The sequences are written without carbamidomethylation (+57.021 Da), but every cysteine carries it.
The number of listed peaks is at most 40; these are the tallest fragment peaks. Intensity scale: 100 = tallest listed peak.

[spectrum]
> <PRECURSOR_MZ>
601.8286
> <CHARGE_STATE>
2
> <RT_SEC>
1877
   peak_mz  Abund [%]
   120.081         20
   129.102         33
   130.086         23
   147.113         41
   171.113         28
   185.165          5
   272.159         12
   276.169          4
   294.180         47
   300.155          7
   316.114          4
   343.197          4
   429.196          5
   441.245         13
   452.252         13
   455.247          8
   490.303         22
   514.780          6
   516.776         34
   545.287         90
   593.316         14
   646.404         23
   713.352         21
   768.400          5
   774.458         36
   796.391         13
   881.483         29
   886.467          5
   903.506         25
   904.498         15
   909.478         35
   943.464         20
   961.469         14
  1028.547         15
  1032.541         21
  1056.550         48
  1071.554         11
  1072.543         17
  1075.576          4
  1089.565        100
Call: IGEEQRPVFK
Reliability: 0.99
Other candidates: -
Modified residues: none | Chemical formula: C54H87N15O16 | Theoretical neutral mass: 1201.6455 Da | Precursor error: -2.4 ppm | Protein match: KICSTOR complex protein ITFG2 (ITFG2, Q969R8) | Organism: Homo sapiens
Matched peaks: 120.081 = Imm-F, 129.102 = y1-H2O, 130.086 = y1-NH3, 147.113 = y1, 171.113 = b2, 272.159 = a3, 276.169 = y2-H2O, 294.180 = y2, 300.155 = b3, 316.114 = internal-GEE, 429.196 = b4, 452.252 = y7++, 455.247 = b8++, 490.303 = y4, 516.776 = y8++, 545.287 = y9++, 593.316 = precursor-NH3++, 646.404 = y5, 713.352 = b6, 774.458 = y6, 881.483 = a8, 886.467 = y7-NH3, 903.506 = y7, 909.478 = b8, 1028.547 = a9, 1032.541 = y8, 1056.550 = b9, 1071.554 = y9-H2O, 1072.543 = y9-NH3, 1089.565 = y9

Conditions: Species of origin: Homo sapiens. Fragmentation: HCD.